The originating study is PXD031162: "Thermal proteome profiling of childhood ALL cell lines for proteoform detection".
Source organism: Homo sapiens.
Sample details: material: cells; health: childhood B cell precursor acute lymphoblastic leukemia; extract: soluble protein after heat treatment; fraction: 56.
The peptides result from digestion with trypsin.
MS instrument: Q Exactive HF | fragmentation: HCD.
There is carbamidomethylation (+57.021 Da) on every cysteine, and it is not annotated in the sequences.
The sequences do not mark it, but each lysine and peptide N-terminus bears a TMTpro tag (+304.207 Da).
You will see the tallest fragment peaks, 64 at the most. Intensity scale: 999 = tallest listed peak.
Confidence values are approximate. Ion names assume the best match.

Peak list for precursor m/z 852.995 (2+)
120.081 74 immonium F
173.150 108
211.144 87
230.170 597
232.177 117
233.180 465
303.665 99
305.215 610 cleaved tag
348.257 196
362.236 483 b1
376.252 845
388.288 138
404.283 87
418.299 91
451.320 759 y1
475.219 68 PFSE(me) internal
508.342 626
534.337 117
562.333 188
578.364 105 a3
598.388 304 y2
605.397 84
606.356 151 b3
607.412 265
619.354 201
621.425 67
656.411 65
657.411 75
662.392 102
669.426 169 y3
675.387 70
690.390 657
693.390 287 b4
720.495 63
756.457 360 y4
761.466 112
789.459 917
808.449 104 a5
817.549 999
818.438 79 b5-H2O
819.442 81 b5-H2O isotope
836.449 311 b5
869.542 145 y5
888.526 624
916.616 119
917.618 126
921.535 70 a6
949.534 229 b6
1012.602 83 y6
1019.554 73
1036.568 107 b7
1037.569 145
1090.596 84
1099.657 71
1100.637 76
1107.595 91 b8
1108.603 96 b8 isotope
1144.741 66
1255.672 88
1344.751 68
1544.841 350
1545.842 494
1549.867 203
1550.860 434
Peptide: GPFSE(me)ISAFK [high]
Calculated mass: 1703.9744 Da
Explained intensity: 31%
Bond coverage: 8 of 9
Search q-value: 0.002
From protein: Host cell factor 1 (HCFC1, P51610)
Precursor neutral mass: 1703.975 Da